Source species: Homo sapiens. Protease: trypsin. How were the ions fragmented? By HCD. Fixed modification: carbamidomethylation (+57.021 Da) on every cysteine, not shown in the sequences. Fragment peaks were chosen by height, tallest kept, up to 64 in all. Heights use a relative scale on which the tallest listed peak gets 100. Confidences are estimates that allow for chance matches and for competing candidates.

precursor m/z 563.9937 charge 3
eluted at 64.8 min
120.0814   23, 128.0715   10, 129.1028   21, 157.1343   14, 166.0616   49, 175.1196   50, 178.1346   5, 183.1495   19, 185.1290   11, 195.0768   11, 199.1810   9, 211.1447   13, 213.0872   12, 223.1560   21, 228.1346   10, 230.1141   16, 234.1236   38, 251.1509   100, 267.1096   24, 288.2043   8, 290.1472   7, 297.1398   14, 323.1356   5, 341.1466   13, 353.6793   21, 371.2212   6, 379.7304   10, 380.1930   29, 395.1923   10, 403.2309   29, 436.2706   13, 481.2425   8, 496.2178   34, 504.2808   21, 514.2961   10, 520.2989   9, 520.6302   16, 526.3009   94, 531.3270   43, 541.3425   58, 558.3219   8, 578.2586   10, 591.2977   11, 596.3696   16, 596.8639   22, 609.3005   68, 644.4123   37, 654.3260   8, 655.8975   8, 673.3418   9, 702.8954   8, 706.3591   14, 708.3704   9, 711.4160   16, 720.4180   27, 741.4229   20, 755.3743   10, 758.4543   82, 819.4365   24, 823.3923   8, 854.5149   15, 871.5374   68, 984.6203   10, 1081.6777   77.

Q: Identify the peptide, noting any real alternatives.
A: IHETQPLLNLKLDR (secure)

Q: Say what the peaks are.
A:
- 175.1196: y1
- 183.1495: PL-CO internal
- 211.1447: PL internal
- 223.1560: a2
- 228.1346: LN internal
- 230.1141: TQ internal
- 251.1509: b2
- 267.1096: HE internal
- 290.1472: y2
- 353.6793: b6 2+
- 371.2212: y6-NH3 2+
- 379.7304: y6 2+
- 380.1930: b3
- 403.2309: y3
- 436.2706: y7 2+
- 481.2425: b4
- 496.2178: HETQ internal
- 514.2961: y4-NH3
- 526.3009: y13 3+
- 531.3270: y4
- 541.3425: y9 2+
- 558.3219: p-NH3 3+
- 596.3696: y10-H2O 2+
- 596.8639: y10-NH3 2+
- 609.3005: b5
- 644.4123: y5
- 655.8975: y11 2+
- 706.3591: b6
- 711.4160: y12-H2O 2+
- 720.4180: y12 2+
- 741.4229: y6-NH3
- 758.4543: y6
- 819.4365: b7
- 854.5149: y7-NH3
- 871.5374: y7
- 984.6203: y8
- 1081.6777: y9